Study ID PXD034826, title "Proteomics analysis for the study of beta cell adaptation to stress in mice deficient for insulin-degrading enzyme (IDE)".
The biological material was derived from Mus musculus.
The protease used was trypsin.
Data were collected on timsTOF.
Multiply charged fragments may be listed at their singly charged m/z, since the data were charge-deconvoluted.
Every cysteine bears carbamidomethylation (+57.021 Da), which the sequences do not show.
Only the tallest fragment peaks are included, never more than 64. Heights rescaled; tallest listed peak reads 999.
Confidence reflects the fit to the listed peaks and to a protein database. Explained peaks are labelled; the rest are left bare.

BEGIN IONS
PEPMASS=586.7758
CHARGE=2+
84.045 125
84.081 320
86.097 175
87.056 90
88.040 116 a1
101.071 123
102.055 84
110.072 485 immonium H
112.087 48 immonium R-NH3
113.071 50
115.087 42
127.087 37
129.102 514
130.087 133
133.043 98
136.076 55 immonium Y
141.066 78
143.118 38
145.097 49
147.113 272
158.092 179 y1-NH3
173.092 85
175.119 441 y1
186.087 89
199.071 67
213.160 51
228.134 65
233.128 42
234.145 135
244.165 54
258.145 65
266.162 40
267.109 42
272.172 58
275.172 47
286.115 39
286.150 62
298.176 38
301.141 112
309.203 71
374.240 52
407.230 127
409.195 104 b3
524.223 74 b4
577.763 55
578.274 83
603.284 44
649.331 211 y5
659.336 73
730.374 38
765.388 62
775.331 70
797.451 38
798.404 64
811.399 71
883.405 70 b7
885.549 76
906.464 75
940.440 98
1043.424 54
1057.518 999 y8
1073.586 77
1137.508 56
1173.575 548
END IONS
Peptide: DHRDPVYDR (probable, 95%)
Mods: none
Calculated monoisotopic mass: 1171.5370 Da
Organism: Mus musculus